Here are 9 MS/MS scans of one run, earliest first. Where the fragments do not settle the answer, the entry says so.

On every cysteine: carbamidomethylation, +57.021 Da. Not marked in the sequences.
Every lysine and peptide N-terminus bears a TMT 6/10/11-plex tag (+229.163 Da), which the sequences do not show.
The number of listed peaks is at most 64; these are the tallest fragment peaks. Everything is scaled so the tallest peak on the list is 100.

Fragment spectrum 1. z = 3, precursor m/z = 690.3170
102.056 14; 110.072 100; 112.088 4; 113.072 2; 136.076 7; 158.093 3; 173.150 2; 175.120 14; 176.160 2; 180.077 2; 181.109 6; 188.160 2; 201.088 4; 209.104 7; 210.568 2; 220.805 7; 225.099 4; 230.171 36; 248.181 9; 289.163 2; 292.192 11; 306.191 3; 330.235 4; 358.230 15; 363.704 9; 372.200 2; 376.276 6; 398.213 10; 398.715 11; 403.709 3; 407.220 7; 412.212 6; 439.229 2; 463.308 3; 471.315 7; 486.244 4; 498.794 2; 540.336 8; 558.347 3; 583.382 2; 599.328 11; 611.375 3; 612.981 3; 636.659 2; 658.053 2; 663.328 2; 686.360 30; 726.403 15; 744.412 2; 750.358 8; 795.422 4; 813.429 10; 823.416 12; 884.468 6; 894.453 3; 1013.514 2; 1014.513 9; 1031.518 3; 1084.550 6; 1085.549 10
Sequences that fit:
1. QLS(+79.97)ADSAEAHSLNM(+15.99)NR - 75%
2. QLSADS(+79.97)AEAHSLNM(+15.99)NR - 20%
The peaks do not settle the modification site.
Interpreted peaks (first sequence): imm E at 102.056, imm H at 110.072, imm R-17 at 112.088, y(1)-17 at 158.093, y(1) at 175.120, internal-AH-28 at 181.109, internal-AE at 201.088, internal-AH at 209.104, internal-HS at 225.099, tag ion at 230.171, y(2) at 289.163, a(1) at 330.235, b(1) at 358.230, y(3)-64 at 372.200, b(2) at 471.315, y(4)-64 at 486.244, b(3)-98 at 540.336, y(5)-64 at 599.328, b(4)-98 at 611.375, y(5) at 663.328, y(6)-64 at 686.360, b(5)-98 at 726.403, y(6) at 750.358, b(6)-98 at 813.429, y(7)-64 at 823.416, b(7)-98 at 884.468, y(8)-64 at 894.453, b(8)-98 at 1013.514, b(9)-98 at 1084.550

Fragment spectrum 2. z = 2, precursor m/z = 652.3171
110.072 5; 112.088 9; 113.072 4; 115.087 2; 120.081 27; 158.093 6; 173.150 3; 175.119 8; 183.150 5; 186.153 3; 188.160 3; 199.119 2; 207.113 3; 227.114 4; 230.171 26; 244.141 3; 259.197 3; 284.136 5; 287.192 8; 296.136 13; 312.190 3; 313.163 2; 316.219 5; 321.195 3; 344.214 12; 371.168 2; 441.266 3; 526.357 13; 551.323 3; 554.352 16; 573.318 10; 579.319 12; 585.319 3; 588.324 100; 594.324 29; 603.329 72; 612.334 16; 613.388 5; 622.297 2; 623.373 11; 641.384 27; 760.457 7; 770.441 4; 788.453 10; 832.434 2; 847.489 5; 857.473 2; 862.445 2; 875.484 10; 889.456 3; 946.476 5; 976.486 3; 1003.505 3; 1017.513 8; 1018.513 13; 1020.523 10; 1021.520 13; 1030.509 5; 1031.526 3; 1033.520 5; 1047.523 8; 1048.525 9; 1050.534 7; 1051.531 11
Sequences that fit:
1. GGPISFSSS(+79.97)R - 80%
2. GGPISFSS(+79.97)SR - 15%
The peaks do not settle the modification site.
Interpreted peaks (first sequence): imm R-17 at 112.088, imm F at 120.081, y(1)-17 at 158.093, y(1) at 175.119, tag ion at 230.171, y(2)-98 at 244.141, a(1) at 259.197, b(1) at 287.192, a(2) at 316.219, b(2) at 344.214, b(3) at 441.266, a(4) at 526.357, b(4) at 554.352, p-98^2+ at 603.329, a(5) at 613.388, b(5)-18 at 623.373, b(5) at 641.384, a(6) at 760.457, b(6)-18 at 770.441, b(6) at 788.453, a(7) at 847.489, b(7)-18 at 857.473, y(8)-98 at 862.445, b(7) at 875.484

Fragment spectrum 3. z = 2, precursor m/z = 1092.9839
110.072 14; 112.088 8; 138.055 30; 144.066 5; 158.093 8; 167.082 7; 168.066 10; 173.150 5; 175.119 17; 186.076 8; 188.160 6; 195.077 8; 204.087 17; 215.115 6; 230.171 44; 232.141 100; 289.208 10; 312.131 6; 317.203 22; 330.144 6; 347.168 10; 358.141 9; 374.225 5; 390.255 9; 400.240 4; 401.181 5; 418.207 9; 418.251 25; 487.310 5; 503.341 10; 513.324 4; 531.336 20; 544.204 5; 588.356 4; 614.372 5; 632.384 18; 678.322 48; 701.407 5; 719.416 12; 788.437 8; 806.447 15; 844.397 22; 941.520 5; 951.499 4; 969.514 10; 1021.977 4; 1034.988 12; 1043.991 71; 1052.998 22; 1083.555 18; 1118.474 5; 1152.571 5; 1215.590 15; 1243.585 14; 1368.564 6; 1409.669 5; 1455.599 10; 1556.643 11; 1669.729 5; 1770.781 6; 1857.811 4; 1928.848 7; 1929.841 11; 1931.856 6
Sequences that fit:
1. STLTSSYNCPS(+79.97)PYADGR - 99%
Residues whose order the peaks leave open: P10-S11, P12-Y13
Interpreted peaks: imm R-17 at 112.088, y(1)-17 at 158.093, y(1) at 175.119, y(2)-17 at 215.115, tag ion at 230.171, y(2) at 232.141, a(1) at 289.208, b(1) at 317.203, y(3)-17 at 330.144, y(3) at 347.168, a(2) at 390.255, b(2)-18 at 400.240, y(4)-17 at 401.181, y(4) at 418.207, b(2) at 418.251, a(3) at 503.341, b(3)-18 at 513.324, b(3) at 531.336, b(4)-18 at 614.372, b(4) at 632.384, y(6) at 678.322, b(5)-18 at 701.407, b(5) at 719.416, b(6)-18 at 788.437, b(6) at 806.447, y(8)-98 at 844.397, a(7) at 941.520, b(7)-18 at 951.499, b(7) at 969.514, p-98^2+ at 1043.991, b(8) at 1083.555, y(10)-98 at 1118.474, a(9) at 1215.590, b(9) at 1243.585, y(12)-98 at 1368.564, b(11)-98 at 1409.669, y(13)-98 at 1455.599, y(14)-98 at 1556.643, y(15)-98 at 1669.729, y(16)-98 at 1770.781

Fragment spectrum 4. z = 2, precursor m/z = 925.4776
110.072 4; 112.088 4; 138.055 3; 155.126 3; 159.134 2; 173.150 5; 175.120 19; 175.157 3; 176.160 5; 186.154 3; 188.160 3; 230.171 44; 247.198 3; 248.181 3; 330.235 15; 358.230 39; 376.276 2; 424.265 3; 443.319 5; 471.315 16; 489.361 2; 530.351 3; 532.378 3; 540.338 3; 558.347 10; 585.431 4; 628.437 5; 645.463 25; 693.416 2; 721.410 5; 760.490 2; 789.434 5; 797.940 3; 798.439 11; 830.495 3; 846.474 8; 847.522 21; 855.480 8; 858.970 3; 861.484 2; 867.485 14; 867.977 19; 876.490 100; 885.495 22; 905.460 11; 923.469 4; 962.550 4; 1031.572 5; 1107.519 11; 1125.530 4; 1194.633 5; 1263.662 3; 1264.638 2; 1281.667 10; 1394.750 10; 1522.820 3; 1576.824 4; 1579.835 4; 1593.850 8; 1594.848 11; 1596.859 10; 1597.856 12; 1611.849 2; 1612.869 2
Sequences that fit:
1. QLSYS(+79.97)DSDLKR - 99%
Residues whose order the peaks leave open: none
Interpreted peaks: imm R-17 at 112.088, y(1) at 175.120, tag ion at 230.171, a(1) at 330.235, b(1) at 358.230, y(5)^2+ at 424.265, a(2) at 443.319, b(2) at 471.315, a(3) at 530.351, y(2) at 532.378, b(3)-18 at 540.338, b(3) at 558.347, y(3)-17 at 628.437, y(3) at 645.463, a(4) at 693.416, b(4) at 721.410, y(4) at 760.490, b(10)-98^2+ at 789.434, y(5)-17 at 830.495, y(5) at 847.522, p-98^2+ at 876.490, b(6)-98 at 905.460, y(6) at 962.550, y(7)-98 at 1031.572, b(8)-98 at 1107.519, y(8)-98 at 1194.633, y(9)-98 at 1281.667, y(10)-98 at 1394.750

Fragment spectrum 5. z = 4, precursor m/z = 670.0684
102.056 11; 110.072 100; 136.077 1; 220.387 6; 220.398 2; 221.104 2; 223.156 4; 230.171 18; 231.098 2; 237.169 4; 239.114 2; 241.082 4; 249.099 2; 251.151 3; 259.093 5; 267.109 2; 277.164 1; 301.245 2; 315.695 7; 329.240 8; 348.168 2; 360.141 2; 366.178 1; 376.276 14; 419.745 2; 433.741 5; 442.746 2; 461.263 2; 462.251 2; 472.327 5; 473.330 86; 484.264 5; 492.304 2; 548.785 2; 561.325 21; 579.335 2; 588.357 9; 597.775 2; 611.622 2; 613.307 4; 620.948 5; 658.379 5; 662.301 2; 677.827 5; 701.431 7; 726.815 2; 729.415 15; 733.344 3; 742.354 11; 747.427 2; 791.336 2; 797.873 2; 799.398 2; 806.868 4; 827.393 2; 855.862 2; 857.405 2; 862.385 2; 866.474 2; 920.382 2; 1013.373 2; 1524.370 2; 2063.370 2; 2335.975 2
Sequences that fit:
1. VYS(+79.97)PAHTEEEEEEHLDPK - 99%
Residues whose order the peaks leave open: S3-A5
Interpreted peaks: imm E at 102.056, imm H at 110.072, imm Y at 136.077, internal-HT-18 at 221.104, internal-HL-28 at 223.156, tag ion at 230.171, internal-TE at 231.098, y(2)^2+ at 237.169, internal-HT at 239.114, internal-EE-18 at 241.082, internal-EH-18 at 249.099, internal-HL at 251.151, internal-EE at 259.093, internal-EH at 267.109, a(1) at 301.245, b(1) at 329.240, internal-TEE at 360.141, internal-HLD at 366.178, y(1) at 376.276, y(5)^2+ at 419.745, b(6)-98^2+ at 433.741, y(2) at 473.330, b(2) at 492.304, b(3)-98 at 561.325, y(3) at 588.357, b(8)^2+ at 597.775, y(8)^2+ at 613.307, b(4)-98 at 658.379, b(9)^2+ at 662.301, y(9)^2+ at 677.827, y(4) at 701.431, b(10)^2+ at 726.815, b(5)-98 at 729.415, y(10)-18^2+ at 733.344, y(10)^2+ at 742.354, b(11)^2+ at 791.336, y(11)-18^2+ at 797.873, a(5) at 799.398, y(11)^2+ at 806.868, b(5) at 827.393, b(12)^2+ at 855.862, y(12)^2+ at 857.405, b(6)-98 at 866.474, b(13)^2+ at 920.382

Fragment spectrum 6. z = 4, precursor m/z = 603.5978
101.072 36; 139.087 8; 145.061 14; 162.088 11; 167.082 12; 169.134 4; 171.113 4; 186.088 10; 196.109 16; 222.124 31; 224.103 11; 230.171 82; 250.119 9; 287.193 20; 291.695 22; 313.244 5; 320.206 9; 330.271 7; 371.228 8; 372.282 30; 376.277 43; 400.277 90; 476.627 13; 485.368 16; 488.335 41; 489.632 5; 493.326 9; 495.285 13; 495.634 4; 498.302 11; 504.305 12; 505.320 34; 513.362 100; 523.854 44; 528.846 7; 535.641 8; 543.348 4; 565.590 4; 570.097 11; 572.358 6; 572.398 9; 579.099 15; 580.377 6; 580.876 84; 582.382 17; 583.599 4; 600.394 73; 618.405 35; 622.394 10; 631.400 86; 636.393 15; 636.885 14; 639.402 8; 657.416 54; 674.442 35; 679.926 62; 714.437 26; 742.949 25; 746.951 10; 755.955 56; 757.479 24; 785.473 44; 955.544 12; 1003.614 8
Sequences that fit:
1. GLLSGQTS(+79.97)PTNAKLEK - 98%
Residues whose order the peaks leave open: T7-S8
Interpreted peaks: imm Q at 101.072, internal-SG at 145.061, internal-GQ at 186.088, tag ion at 230.171, b(1) at 287.193, internal-LLSG at 371.228, a(2) at 372.282, y(1) at 376.277, b(2) at 400.277, a(3) at 485.368, y(4)^2+ at 488.335, y(2) at 505.320, b(3) at 513.362, y(5)^2+ at 523.854, internal-NAK at 543.348, y(6)-17^2+ at 572.358, a(4) at 572.398, p-98^4+ at 579.099, y(6)^2+ at 580.876, b(4)-18 at 582.382, b(4) at 600.394, y(3) at 618.405, y(7)-18^2+ at 622.394, y(7)^2+ at 631.400, b(5)-18 at 639.402, b(5) at 657.416, y(8)^2+ at 679.926, y(9)-98^2+ at 714.437, a(6) at 757.479, b(6) at 785.473, b(8)-98 at 955.544

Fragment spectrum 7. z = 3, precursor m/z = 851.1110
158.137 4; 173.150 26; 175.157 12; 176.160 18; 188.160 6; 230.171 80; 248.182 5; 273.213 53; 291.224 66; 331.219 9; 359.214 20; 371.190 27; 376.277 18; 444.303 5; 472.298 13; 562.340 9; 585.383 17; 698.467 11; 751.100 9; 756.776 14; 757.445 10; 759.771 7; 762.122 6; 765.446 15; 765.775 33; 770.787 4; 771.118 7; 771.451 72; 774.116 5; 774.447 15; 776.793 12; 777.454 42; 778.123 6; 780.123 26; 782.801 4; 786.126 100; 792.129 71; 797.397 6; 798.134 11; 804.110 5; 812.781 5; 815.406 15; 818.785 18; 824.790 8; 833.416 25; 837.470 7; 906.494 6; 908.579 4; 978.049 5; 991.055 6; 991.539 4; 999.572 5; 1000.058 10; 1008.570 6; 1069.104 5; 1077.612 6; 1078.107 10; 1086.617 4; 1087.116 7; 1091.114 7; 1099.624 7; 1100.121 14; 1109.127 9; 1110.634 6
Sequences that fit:
1. ELLLARPTS(+79.97)RTS(+79.97)FQGEK - 30%
2. ELLLARPTSRT(+79.97)S(+79.97)FQGEK - 20%
3. ELLLARPT(+79.97)SRTS(+79.97)FQGEK - 15%
4. ELLLARPTS(+79.97)RT(+79.97)SFQGEK - 10%
The peaks do not settle the modification site.
Interpreted peaks (first sequence): tag ion at 230.171, a(1) at 331.219, b(1) at 359.214, y(1) at 376.277, a(2) at 444.303, b(2) at 472.298, y(3) at 562.340, b(3) at 585.383, b(4) at 698.467, y(5) at 837.470, y(6)-98 at 906.494, b(6)-17 at 908.579

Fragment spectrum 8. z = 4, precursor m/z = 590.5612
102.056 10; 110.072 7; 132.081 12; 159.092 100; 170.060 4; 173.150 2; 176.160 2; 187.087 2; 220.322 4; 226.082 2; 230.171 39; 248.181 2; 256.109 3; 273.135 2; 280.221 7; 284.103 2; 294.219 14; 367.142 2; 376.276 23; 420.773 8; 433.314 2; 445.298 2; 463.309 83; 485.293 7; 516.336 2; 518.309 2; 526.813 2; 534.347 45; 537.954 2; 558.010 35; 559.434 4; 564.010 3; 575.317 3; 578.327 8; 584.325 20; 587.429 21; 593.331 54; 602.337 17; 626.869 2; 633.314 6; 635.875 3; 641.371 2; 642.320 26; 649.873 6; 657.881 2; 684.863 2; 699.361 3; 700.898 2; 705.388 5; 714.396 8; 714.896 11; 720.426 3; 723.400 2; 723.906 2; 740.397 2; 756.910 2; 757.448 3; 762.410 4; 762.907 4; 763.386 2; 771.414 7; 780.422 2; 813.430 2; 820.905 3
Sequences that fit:
1. KPSS(+79.97)ETDIENWASK - 50%
2. KPS(+79.97)SETDIENWASK - 45%
The peaks do not settle the modification site.
Interpreted peaks (first sequence): imm E at 102.056, imm W at 159.092, tag ion at 230.171, b(1)^2+ at 294.219, y(1) at 376.276, b(4)-98^2+ at 420.773, y(2)-18 at 445.298, y(2) at 463.309, b(5)-98^2+ at 485.293, y(3)-18 at 516.336, y(3) at 534.347, a(1) at 559.434, b(1) at 587.429, b(7)-98^2+ at 593.331, b(7)-18^2+ at 633.314, b(7)^2+ at 642.320, b(8)-98^2+ at 649.873, b(9)-98^2+ at 714.396, b(9)-98^2+ iso1 at 714.896, y(4) at 720.426, b(9)^2+ at 763.386, b(10)-98^2+ at 771.414

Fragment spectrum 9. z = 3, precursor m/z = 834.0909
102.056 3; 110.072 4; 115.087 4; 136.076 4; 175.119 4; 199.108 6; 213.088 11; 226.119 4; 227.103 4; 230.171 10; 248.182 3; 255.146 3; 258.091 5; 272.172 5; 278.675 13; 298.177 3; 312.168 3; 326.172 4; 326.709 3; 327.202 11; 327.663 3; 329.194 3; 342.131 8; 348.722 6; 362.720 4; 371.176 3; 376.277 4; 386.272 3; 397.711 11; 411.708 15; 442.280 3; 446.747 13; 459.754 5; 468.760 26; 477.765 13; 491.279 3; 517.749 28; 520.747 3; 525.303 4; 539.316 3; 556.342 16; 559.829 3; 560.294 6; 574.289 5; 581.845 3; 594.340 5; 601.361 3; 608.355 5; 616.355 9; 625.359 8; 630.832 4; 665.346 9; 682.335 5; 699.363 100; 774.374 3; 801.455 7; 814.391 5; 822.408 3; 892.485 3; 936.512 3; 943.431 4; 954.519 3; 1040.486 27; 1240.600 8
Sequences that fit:
1. RTS(+79.97)PAPDILSLPEDPCLGPR - 85%
2. RT(+79.97)SPAPDILSLPEDPCLGPR - 10%
The peaks do not settle the modification site.
Residues whose order the peaks leave open: T2-S3, P4-A5, P6-D7, S10-L11, P15-C16
Interpreted peaks (first sequence): imm E at 102.056, y(1) at 175.119, internal-PE-28 at 199.108, internal-PD at 213.088, internal-PE at 227.103, tag ion at 230.171, y(2)-17 at 255.146, internal-PC at 258.091, y(2) at 272.172, b(3)-98^2+ at 278.675, internal-SLP at 298.177, y(3)-17 at 312.168, internal-PDI at 326.172, b(4)-98^2+ at 327.202, b(3)^2+ at 327.663, y(3) at 329.194, internal-PED at 342.131, b(5)-98^2+ at 362.720, internal-PCL at 371.176, b(1) at 386.272, b(5)^2+ at 411.708, y(4) at 442.280, b(7)-98^2+ at 468.760, b(7)^2+ at 517.749, y(9)^2+ at 520.747, b(8)-98^2+ at 525.303, b(3)-98 at 556.342, b(8)^2+ at 574.289, b(9)-98^2+ at 581.845, b(10)-98^2+ at 625.359, b(9)^2+ at 630.832, b(10)-18^2+ at 665.346, y(6)-17 at 682.335, y(6) at 699.363, y(7) at 814.391, b(5) at 822.408, b(7)-98 at 936.512, y(8) at 943.431, y(9) at 1040.486, y(11) at 1240.600

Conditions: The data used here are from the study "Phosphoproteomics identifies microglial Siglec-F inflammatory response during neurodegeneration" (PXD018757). The origin of the sample is Mus musculus. Sample details: method: TMT labelled, phosphopeptide enrichment, LC-MS/MS. Proteolytic enzyme: trypsin. Spectra were acquired by HCD fragmentation.